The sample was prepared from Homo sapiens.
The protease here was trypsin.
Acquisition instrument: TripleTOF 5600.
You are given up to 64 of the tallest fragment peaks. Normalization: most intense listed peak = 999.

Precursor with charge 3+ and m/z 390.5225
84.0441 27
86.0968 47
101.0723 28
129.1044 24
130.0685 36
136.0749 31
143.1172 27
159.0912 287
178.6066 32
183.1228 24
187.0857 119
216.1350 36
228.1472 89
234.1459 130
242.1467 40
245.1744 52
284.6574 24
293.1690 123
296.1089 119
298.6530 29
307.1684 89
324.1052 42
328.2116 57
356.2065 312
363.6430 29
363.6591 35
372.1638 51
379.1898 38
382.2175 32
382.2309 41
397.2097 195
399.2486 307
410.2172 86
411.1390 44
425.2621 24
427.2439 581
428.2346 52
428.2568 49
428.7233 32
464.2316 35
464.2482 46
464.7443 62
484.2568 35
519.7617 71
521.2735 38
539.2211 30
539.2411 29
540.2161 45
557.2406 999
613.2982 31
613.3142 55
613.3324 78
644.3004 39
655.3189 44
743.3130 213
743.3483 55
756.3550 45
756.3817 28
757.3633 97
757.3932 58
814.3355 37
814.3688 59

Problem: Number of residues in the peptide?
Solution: Length: 9 residues.

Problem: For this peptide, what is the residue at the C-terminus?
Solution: Lysine, K.

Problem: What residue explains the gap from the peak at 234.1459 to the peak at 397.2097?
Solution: The spacing of 163.0638 matches tyrosine (Y), whose residue mass is 163.0633.

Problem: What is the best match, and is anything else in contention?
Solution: RAQAWC[Carbamidomethyl]YSK 99%

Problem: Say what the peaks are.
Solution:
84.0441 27 immonium Q-NH3
86.0968 47 n/a
101.0723 28 immonium Q
129.1044 24 y1-H2O
130.0685 36 n/a
136.0749 31 immonium Y
143.1172 27 n/a
159.0912 287 immonium W
178.6066 32 b3++
183.1228 24 n/a
187.0857 119 n/a
216.1350 36 y2-H2O
228.1472 89 b2
234.1459 130 y2
242.1467 40 n/a
245.1744 52 n/a
284.6574 24 n/a
293.1690 123 n/a
296.1089 119 internal-C[Carbamidomethyl]Y-CO
298.6530 29 b5-NH3++
307.1684 89 b5++
324.1052 42 internal-C[Carbamidomethyl]Y
328.2116 57 a3
356.2065 312 b3
363.6430 29 n/a
363.6591 35 n/a
372.1638 51 y5++
379.1898 38 n/a
382.2175 32 n/a
382.2309 41 n/a
397.2097 195 y3
399.2486 307 a4
410.2172 86 b4-NH3
411.1390 44 n/a
425.2621 24 n/a
427.2439 581 b4
428.2346 52 n/a
428.2568 49 n/a
428.7233 32 n/a
464.2316 35 n/a
464.2482 46 n/a
464.7443 62 n/a
484.2568 35 n/a
519.7617 71 n/a
521.2735 38 n/a
539.2211 30 n/a
539.2411 29 n/a
540.2161 45 y4-NH3
557.2406 999 y4
613.2982 31 n/a
613.3142 55 n/a
613.3324 78 n/a
644.3004 39 n/a
655.3189 44 n/a
743.3130 213 y5
743.3483 55 n/a
756.3550 45 n/a
756.3817 28 n/a
757.3633 97 n/a
757.3932 58 n/a
814.3355 37 n/a
814.3688 59 y6

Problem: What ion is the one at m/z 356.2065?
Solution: Identity of m/z 356.2065: b3 - the first 3 residues (RAQ), charge 1+.

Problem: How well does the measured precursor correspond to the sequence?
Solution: Theoretical m/z 390.5222; mass error +0.8 ppm.

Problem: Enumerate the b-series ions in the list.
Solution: b2, b3, b4 and b5.